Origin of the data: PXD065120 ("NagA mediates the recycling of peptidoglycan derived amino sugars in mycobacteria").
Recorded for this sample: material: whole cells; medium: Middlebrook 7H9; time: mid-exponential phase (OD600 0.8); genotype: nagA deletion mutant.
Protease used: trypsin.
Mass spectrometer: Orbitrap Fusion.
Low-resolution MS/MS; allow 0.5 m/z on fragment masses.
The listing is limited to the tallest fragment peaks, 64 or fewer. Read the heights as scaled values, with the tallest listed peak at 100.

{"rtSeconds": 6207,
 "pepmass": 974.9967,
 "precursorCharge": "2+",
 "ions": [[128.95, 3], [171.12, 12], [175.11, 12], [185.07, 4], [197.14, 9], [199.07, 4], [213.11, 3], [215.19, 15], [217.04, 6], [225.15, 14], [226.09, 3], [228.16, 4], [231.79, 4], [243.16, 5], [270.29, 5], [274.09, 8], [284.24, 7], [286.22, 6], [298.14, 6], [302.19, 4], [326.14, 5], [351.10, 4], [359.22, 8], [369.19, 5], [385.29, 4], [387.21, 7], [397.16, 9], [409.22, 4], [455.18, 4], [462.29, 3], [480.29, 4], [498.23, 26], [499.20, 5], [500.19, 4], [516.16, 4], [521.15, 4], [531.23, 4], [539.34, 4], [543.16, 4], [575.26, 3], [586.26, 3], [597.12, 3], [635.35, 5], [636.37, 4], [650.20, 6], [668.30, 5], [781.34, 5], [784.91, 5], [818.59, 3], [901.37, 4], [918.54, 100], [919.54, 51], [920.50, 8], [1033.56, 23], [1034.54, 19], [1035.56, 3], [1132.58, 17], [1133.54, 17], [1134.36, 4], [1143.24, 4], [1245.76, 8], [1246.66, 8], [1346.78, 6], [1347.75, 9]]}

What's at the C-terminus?
That is arginine (R).

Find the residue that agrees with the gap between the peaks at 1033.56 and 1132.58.
The gap comes to 99.02. The residue that fits is valine (V), residue mass 99.07.

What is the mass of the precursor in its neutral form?
A neutral mass of 1947.979 Da follows from (m/z − 1.00728) × 2.

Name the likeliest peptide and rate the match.
ELGDTSTLVDPSVFEAIR - very strong

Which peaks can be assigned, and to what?
y8 918.54
y8 13C 919.54
b5-H2O 498.23
y9 1033.56
y9 13C 1034.54
y10 1132.58
a2 215.19
b2-H2O 225.15
y1 175.11
b4-H2O 397.16
y3 359.22
y11 1245.76
a4 387.21
y12 1346.78
y5 635.35
b2 243.16
y2-H2O 270.29
b5 516.16
a6 575.26
b6-NH3 586.26

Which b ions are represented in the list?
b2 and b5.

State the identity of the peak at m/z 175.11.
The signal at m/z 175.11 corresponds to y1, namely the last residue (R), charge 1+.